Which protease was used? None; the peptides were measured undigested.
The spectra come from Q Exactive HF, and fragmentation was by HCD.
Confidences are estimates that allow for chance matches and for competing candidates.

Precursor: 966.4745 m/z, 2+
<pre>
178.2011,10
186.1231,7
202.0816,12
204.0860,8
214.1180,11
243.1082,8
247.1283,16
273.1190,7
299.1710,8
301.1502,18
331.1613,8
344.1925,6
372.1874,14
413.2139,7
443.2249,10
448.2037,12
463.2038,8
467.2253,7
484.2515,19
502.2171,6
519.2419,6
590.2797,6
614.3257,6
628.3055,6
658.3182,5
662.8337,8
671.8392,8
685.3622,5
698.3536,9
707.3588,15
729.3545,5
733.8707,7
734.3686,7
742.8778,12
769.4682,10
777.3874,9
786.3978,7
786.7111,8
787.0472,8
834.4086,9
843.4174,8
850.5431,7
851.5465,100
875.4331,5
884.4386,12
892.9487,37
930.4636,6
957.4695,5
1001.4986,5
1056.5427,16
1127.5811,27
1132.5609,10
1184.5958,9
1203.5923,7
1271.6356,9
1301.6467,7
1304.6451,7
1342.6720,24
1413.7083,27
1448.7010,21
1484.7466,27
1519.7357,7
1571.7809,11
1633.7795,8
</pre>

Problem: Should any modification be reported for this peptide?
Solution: No, there is none to report.

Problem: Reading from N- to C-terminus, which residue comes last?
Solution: Glutamate [E].

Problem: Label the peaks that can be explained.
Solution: 247.1283 (y(2)); 448.2037 (y(4)); 519.2419 (y(5)); 590.2797 (y(6)); 1132.5609 (y(12)); 1203.5923 (y(13)); 1304.6451 (y(14)); 1448.7010 (y(16)); 1519.7357 (y(17)); 1633.7795 (y(18)); 299.1710 (b(3)); 413.2139 (b(4)); 484.2515 (b(5)); 628.3055 (b(7)); 729.3545 (b(8)); 1056.5427 (b(11)); 1127.5811 (b(12)); 1184.5958 (b(13)); 1271.6356 (b(14)); 1342.6720 (b(15)); 671.8392 (b(15)^2); 1413.7083 (b(16)); 707.3588 (b(16)^2); 1484.7466 (b(17)); 742.8778 (b(17)^2); 1571.7809 (b(18)); 786.3978 (b(18)^2); 843.4174 (b(19)^2); 892.9487 (b(20)^2); 502.2171 (y(5)-NH3); 467.2253 (b(5)-NH3); 662.8337 (b(15)-H2O^2); 698.3536 (b(16)-H2O^2); 733.8707 (b(17)-H2O^2); 734.3686 (b(17)-NH3^2); 777.3874 (b(18)-H2O^2); 834.4086 (b(19)-H2O^2); 884.4386 (b(20)-NH3^2); 957.4695 (prec-H2O^2); 186.1231 (int. NV-CO); 202.0816 (int. SN); 214.1180 (int. NV); 243.1082 (int. QN); 273.1190 (int. ASN); 301.1502 (int. SNV); 372.1874 (int. ASNV)

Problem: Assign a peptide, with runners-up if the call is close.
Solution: GLQNAGSTAKQAGSAAASNVE [very strong]

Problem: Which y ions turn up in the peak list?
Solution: y2, y4, y5, y6, y12, y13, y14, y16, y17 and y18.

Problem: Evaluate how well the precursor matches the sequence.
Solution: m/z (calc) = 966.4745; error = 0.0 ppm.

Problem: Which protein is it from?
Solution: Uncharacterized protein (LOC112272658, A0A2K1IX92), residues 130 to 150.

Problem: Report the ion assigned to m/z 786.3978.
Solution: The peak at m/z 786.3978 comes from b(18)^2, that is, the first 18 residues (GLQNAGSTAKQAGSAAAS), charge 2+.